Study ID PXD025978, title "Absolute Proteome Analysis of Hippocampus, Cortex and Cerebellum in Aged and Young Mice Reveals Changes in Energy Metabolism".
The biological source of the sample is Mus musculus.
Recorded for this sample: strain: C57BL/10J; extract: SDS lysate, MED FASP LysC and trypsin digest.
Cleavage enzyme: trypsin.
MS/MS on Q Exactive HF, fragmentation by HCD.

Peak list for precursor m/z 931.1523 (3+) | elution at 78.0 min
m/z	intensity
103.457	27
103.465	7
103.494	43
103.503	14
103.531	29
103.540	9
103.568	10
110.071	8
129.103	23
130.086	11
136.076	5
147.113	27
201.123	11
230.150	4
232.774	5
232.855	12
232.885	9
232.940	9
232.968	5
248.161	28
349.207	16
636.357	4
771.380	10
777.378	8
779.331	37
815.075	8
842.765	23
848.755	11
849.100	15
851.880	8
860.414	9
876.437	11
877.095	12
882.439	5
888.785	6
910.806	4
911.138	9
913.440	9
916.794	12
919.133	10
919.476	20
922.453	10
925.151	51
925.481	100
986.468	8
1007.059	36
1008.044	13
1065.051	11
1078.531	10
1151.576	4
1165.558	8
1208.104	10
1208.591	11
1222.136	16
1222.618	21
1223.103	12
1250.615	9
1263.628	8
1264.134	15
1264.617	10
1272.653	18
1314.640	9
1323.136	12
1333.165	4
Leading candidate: AGSRYEDSNNLGTSHLLRLASSLTTK
Posterior probability: 90%
Other candidates: none in contention
Formula: C117H195N37O42
Mass error: +3.2 ppm
Matched intensity: 49%
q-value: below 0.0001
Protein's organism: Mus musculus
Neutral mass: 2790.435 Da
Stretches of unproven order: A1-D7, S8-L16, L17-R18, L19-A20
Peak annotations:
immonium H: 110.07
y1-H2O: 129.10
y1-NH3: 130.09
immonium Y: 136.08
y1: 147.11
internal SL: 201.12
y2-H2O: 230.15
y2: 248.16
y3: 349.21
y6: 636.36
b7: 779.33
b16^2: 851.88
prec-H2O^3: 925.15
prec-NH3^3: 925.48
b18^2: 986.47
y19^2: 1007.06
b20^2: 1078.53
b22^2: 1165.56
b23^2: 1222.14
b24-H2O^2: 1263.63
b24-NH3^2: 1264.13
b24^2: 1272.65
b25-NH3^2: 1314.64